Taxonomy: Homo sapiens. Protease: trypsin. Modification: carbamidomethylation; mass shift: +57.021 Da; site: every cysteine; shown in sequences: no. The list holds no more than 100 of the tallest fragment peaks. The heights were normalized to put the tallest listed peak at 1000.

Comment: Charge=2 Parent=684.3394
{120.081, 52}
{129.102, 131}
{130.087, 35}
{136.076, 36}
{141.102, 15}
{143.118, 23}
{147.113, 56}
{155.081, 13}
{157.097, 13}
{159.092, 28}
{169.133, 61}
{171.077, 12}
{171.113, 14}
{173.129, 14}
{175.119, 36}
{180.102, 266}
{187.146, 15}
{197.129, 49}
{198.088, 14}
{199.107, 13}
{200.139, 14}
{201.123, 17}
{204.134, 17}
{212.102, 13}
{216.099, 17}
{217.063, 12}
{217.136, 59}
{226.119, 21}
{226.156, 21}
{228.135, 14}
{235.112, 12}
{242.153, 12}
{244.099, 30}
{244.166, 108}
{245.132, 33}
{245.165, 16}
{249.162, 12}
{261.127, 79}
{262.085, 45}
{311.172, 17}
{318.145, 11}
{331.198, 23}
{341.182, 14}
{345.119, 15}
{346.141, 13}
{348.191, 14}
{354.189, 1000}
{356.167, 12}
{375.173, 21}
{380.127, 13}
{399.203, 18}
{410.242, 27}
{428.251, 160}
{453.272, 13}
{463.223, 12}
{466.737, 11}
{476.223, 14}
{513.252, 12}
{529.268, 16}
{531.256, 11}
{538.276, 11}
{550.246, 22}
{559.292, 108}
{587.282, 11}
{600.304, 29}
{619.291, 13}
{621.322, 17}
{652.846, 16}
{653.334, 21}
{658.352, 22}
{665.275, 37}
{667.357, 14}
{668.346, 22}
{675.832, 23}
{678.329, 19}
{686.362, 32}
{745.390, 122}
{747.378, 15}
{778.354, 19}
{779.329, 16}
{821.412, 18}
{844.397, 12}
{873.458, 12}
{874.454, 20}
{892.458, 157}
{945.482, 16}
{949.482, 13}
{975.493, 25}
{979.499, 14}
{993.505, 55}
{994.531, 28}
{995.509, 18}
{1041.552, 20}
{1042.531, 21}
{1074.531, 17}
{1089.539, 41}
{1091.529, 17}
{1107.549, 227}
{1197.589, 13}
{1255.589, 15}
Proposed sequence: IM(ox)NTFSVMPSPK
Match probability: 0.99
PTMs: oxidation on M2; Calculated mass: 1366.6625 Da; Precursor mass error: +1.3 ppm; Intensity explained: 37%; Bond coverage: 10 of 11; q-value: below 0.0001; Observed mass: 1366.664 Da; Stretches of unproven order: I1-M2
Annotated peaks: y1 147.113; y2 244.166; y3 331.198; y4 428.251; y5 559.292; y6 658.352; y7 745.390; y8 892.458; y9 993.505; y10 1107.549; b2 261.127; b3 375.173; b4 476.223; y1-H2O 129.102; y1-NH3 130.087; y2-H2O 226.156; y4-H2O 410.242; y8-H2O 874.454; y9-H2O 975.493; y10-H2O 1089.539; b2-CH4SO 197.129; b3-CH4SO 311.172; precursor-NH3²⁺ 675.832; imm F 120.081